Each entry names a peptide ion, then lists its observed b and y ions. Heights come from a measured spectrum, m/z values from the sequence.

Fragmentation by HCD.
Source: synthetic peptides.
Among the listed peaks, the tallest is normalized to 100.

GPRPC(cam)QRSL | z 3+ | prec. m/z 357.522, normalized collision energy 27
458.7427(100) = y(7)(2+)
507.2691(63) = y(8)(2+)
503.2936(42) = y(4)
311.1826(41) = b(3)
380.6922(33) = y(6)(2+)
663.3243(31) = y(5)
375.2350(28) = y(3)
760.3770(28) = y(6)
156.0949(22) = b(3)(2+)
426.7165(18) = b(7)(2+)
470.2325(12) = b(8)(2+)
155.0815(12) = b(2)
132.1019(7) = y(1)
219.1339(5) = y(2)
568.2661(5) = b(5)
408.2354(5) = b(4)

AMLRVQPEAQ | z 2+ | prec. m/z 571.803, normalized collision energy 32
699.3970(100) = b(6)
925.4924(60) = b(8)
147.0764(50) = y(1)
996.5295(34) = b(9)
218.1135(30) = y(2)
444.2089(28) = y(4)
571.3384(18) = b(5)
472.2701(11) = b(4)
350.2021(9) = b(6)(2+)
463.2498(7) = b(8)(2+)
398.7285(6) = b(7)(2+)
940.5211(6) = y(8)
203.0849(5) = b(2)
498.7684(5) = b(9)(2+)
827.4370(3) = y(7)
796.4498(1) = b(7)

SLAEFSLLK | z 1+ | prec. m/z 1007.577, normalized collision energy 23
861.4716(100) = b(8)
748.3876(96) = b(7)
607.3813(64) = y(5)
460.3130(53) = y(4)
635.3035(43) = b(6)
548.2715(29) = b(5)
373.2809(28) = y(3)
736.4240(25) = y(6)
807.4611(24) = y(7)
401.2031(15) = b(4)
260.1969(6) = y(2)